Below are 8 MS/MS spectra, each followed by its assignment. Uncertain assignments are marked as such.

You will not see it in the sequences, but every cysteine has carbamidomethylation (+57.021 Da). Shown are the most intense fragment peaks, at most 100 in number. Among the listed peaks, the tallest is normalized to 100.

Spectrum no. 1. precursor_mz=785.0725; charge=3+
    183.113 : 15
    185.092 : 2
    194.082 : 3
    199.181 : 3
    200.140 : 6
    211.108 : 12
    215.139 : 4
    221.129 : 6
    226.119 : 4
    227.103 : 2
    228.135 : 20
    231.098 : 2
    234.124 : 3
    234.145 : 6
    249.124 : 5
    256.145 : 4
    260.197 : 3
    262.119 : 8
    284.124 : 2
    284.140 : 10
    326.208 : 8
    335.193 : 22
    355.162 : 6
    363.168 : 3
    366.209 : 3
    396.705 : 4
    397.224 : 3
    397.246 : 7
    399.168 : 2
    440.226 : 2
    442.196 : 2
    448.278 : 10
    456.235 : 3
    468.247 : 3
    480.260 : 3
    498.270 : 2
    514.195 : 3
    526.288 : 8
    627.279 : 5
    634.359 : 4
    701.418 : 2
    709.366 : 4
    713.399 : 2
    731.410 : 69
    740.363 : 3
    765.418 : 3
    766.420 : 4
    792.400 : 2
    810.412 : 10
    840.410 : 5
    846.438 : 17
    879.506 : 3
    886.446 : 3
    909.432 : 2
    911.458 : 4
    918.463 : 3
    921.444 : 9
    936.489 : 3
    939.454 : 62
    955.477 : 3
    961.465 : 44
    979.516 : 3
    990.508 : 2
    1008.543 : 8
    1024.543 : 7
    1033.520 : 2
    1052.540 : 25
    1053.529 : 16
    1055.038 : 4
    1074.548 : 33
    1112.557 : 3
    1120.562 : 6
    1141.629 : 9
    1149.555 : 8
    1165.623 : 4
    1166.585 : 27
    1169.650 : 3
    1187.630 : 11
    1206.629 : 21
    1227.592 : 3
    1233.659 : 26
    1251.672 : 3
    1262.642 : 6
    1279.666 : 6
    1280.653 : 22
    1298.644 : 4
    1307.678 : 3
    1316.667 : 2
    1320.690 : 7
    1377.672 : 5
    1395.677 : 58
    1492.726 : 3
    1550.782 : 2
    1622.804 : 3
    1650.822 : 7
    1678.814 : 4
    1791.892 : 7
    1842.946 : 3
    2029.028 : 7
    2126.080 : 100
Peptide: LNPADRPTATELLDDPWITSK
Certainty: confident
PTMs: none | Mass error: -0.2 ppm | Share of listed intensity explained: 50% | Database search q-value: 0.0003 | Protein match: Calcium/calmodulin-dependent protein kinase II (CMK2, P22517) | Protein positions: 292-312
Labelled peaks:
y2: 234.145
y3: 335.193
y4: 448.278
y5: 634.359
y6: 731.410
y6++: 366.209
y7: 846.438
y8: 961.465
y9: 1074.548
y10: 1187.630
y11: 1316.667
y12++: 709.366
y18: 2029.028
y19: 2126.080
y20++: 1120.562
b2: 228.135
b9: 936.489
b11: 1166.585
b12: 1279.666
b15: 1622.804
y6-H2O: 713.399
y19-NH3++: 1055.038
b2-NH3: 211.108
b11-NH3: 1149.555
b12-NH3: 1262.642
a2: 200.140
a12: 1251.672
internal IT: 215.139
internal TE: 231.098
internal PW-CO: 256.145
internal PAD: 284.124
internal PW: 284.140
internal PWI: 397.224
internal DPW: 399.168
internal PADR: 440.226
internal PWIT: 498.270
internal DDPW: 514.195

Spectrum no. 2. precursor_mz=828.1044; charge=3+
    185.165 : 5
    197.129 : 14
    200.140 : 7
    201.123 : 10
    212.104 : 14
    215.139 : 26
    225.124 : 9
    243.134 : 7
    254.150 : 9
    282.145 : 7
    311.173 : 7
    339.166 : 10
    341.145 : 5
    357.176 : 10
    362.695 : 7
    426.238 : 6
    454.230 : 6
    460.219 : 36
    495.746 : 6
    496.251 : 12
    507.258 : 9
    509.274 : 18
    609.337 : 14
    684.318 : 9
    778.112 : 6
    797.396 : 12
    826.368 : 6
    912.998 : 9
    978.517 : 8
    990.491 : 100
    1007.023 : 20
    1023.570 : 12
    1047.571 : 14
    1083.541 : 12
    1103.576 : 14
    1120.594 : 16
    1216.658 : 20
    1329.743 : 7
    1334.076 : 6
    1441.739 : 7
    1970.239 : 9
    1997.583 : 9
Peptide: ELGGLGMISASHILIPASDLSWSK
Certainty: probable
PTMs: none | Mass error: -1.0 ppm | Share of listed intensity explained: 56% | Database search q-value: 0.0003 | Protein match: Pre-mRNA-splicing factor 8 (PRP8, P33334) | Protein positions: 1393-1416
Labelled peaks:
y4: 507.258
y9: 990.491
y9++: 495.746
y10: 1103.576
y11: 1216.658
y12: 1329.743
y17++: 912.998
y18++: 978.517
y19++: 1007.023
y22++: 1120.594
b2: 243.134
b4: 357.176
b2-H2O: 225.124
b3-H2O: 282.145
b4-H2O: 339.166
b6-H2O: 509.274
a2: 215.139
internal IS: 201.123

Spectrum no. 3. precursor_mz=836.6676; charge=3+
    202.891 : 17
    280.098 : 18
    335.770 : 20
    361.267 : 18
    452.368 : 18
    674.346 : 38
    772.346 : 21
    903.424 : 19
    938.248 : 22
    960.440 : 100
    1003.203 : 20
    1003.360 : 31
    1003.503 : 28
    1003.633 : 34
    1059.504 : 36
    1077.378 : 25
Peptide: KSDDDDDGNDNEEVGNDGPTANSK
Certainty: possible
Labelled peaks:
y7: 674.346
y9: 903.424
y10: 960.440
y11: 1059.504
b10: 1077.378
y8-NH3: 772.346

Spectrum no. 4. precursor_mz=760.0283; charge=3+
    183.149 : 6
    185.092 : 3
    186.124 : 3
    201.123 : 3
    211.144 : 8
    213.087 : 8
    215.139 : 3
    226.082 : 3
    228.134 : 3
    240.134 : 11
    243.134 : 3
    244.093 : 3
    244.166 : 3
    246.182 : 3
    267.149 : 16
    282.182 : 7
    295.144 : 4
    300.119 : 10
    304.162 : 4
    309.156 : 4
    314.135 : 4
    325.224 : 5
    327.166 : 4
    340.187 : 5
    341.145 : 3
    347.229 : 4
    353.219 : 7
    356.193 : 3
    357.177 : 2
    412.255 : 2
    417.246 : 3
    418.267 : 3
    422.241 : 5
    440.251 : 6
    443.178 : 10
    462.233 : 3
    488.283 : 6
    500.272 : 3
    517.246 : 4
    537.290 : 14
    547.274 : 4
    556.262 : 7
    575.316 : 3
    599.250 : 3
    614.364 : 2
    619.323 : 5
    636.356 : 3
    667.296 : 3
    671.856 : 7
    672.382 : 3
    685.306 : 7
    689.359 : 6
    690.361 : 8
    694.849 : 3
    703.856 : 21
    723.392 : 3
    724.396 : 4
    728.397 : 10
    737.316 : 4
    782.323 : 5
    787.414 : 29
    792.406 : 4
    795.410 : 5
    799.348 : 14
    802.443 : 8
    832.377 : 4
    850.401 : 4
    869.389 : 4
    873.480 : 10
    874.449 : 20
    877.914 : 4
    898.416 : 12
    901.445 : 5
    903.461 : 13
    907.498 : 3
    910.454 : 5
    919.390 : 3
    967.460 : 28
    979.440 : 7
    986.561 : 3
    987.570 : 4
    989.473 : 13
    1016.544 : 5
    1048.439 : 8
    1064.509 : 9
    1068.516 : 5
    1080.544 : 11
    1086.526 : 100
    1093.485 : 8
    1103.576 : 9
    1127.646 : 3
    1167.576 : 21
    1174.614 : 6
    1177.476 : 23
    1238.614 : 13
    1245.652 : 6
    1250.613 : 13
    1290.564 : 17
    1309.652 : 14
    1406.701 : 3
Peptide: FFPTDELENVPDSPAMAQAAK
Certainty: confident
PTMs: none | Mass error: +0.3 ppm | Share of listed intensity explained: 38% | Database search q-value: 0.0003 | Protein match: Serine/threonine-protein kinase CBK1 (CBK1, P53894) | Protein positions: 699-719
Labelled peaks:
y4: 417.246
y5: 488.283
y6: 619.323
y7: 690.361
y8: 787.414
y9: 874.449
y10: 989.473
y11: 1086.526
b2: 295.144
b6: 737.316
b7: 850.401
b8: 979.440
b9: 1093.485
y2-NH3: 201.123
y11-H2O: 1068.516
y12-H2O: 1167.576
a2: 267.149
internal PDS: 300.119
internal PTD: 314.135
internal LEN: 357.177
internal PTDE: 443.178
internal PTDEL: 556.262
internal PDSPAM: 599.250
internal PTDELE: 685.306

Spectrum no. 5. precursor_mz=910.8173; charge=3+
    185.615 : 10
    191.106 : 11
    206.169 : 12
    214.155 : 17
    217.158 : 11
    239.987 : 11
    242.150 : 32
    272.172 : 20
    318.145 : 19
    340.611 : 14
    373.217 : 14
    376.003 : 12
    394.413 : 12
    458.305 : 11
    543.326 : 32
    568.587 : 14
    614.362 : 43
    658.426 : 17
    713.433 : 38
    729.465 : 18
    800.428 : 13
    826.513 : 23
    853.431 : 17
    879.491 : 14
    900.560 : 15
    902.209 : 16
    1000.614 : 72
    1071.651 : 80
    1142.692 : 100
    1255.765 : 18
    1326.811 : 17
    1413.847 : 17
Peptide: QLLPMVLASIDENTDTYLVAGLTPR
Certainty: probable
PTMs: none | Mass error: -0.3 ppm | Share of listed intensity explained: 29% | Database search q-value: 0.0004 | Protein match: Cell division control protein 45 (CDC45, Q08032) | Protein positions: 563-587
Labelled peaks:
y2: 272.172
y3: 373.217
y5: 543.326
y6: 614.362
y7: 713.433
y8: 826.513
b2: 242.150
a2: 214.155

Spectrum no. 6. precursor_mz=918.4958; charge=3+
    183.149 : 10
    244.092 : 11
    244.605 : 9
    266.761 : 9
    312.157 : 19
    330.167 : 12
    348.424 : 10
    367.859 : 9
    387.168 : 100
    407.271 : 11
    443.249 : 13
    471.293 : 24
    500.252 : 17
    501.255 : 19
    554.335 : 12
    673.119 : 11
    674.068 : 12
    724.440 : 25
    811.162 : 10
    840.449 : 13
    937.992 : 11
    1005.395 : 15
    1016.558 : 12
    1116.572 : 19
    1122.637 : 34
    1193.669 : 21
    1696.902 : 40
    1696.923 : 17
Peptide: IGQFLVTDQNIMTVAANNVGIFLFK
Certainty: probable
PTMs: none | Mass error: +1.2 ppm | Share of listed intensity explained: 23% | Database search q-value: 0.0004 | Protein match: Intermembrane lipid transfer protein VPS13 (VPS13, Q07878) | Protein positions: 1592-1616
Labelled peaks:
y3: 407.271
y4: 554.335
y6: 724.440
y10: 1122.637
y11: 1193.669
b10: 1116.572

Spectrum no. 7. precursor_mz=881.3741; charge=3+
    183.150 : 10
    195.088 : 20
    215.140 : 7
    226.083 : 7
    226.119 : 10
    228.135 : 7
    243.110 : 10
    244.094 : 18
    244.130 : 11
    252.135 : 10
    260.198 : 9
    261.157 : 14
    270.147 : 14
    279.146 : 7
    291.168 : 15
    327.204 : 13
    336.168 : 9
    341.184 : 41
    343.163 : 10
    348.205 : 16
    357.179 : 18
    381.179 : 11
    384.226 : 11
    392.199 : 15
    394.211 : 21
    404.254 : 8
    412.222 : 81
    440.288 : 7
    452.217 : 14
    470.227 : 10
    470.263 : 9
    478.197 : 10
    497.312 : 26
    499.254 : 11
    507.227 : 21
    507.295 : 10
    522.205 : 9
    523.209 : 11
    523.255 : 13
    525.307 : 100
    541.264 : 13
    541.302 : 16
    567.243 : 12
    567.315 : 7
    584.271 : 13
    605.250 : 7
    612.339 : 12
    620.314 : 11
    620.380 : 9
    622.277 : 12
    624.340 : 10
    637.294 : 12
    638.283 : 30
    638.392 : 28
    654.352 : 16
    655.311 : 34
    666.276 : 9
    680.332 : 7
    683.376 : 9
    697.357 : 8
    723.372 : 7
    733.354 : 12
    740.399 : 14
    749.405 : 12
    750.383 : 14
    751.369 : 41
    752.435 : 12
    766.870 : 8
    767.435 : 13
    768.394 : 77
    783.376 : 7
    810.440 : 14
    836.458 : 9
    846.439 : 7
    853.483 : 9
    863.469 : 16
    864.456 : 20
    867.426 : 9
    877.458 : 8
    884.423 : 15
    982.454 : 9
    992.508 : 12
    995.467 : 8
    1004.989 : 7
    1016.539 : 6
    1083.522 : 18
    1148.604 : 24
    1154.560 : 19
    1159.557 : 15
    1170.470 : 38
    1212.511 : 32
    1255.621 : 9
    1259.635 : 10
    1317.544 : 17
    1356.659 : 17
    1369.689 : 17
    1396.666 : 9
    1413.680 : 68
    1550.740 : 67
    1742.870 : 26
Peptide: KYNFEDEEDFIDDDDGAGYISGK
Certainty: probable
PTMs: none | Mass error: +0.9 ppm | Share of listed intensity explained: 9% | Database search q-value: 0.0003 | Protein match: DNA polymerase alpha-binding protein (CTF4, Q01454) | Protein positions: 425-447
Labelled peaks:
y3: 291.168
y4: 404.254
y5: 567.315
y6: 624.340
y9: 867.426
y10: 982.454
y12: 1212.511
b9: 1170.470
b10: 1317.544

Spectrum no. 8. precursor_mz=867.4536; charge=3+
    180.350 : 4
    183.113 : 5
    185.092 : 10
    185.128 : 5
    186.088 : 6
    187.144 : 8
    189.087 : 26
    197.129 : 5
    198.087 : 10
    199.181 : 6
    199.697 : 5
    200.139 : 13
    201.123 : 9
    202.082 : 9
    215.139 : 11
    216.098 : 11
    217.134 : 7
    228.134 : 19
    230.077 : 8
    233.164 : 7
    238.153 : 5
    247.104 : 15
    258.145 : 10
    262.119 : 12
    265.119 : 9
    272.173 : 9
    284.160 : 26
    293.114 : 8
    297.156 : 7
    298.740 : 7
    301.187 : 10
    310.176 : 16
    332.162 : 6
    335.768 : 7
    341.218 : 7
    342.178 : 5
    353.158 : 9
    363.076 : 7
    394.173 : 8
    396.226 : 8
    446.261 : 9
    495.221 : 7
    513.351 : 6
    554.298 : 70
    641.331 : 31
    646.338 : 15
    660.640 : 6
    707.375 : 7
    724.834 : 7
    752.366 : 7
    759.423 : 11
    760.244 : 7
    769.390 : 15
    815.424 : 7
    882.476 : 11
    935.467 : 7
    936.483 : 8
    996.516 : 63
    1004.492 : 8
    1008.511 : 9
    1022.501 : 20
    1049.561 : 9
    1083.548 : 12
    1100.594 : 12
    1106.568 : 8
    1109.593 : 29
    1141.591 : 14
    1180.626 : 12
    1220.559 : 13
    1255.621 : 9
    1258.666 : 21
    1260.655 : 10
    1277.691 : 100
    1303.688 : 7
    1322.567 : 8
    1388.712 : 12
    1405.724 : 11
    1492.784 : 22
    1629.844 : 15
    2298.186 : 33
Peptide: STISNLNIQHSQPAINLQSPFYK
Certainty: confident
PTMs: none | Mass error: -0.2 ppm | Share of listed intensity explained: 63% | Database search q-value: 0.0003 | Protein match: Transcription initiation factor TFIID subunit 1 (TAF1, P46677) | Protein positions: 460-482
Labelled peaks:
y2: 310.176
y4: 554.298
y5: 641.331
y6: 769.390
y7: 882.476
y8: 996.516
y9: 1109.593
y10: 1180.626
y11: 1277.691
y13: 1492.784
y14: 1629.844
y14++: 815.424
y18++: 1049.561
y19++: 1106.568
b2: 189.087
y6-NH3: 752.366
y11-NH3: 1260.655
y12-NH3: 1388.712
y20-NH3++: 1141.591
b3-H2O: 284.160
internal IS-H2O: 183.113
internal SP: 185.092
internal AI: 185.128
internal TI-CO: 187.144
internal TI-H2O: 197.129
internal SQ-H2O: 198.087
internal NL-CO: 200.139
internal IS: 201.123
internal SN: 202.082
internal TI: 215.139
internal SQ: 216.098
internal NL: 228.134
internal QPA: 297.156
internal SPF: 332.162
internal LNI: 341.218
internal NLN: 342.178
internal QHS: 353.158
internal PAIN: 396.226
internal SPFY: 495.221

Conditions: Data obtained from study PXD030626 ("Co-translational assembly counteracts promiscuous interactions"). Derived from Saccharomyces cerevisiae. The sample was digested using trypsin. The instrument in this experiment was Orbitrap Fusion Lumos. Peaks come from MaxQuant's processed lists, in which most multiply charged fragments are given as 1+.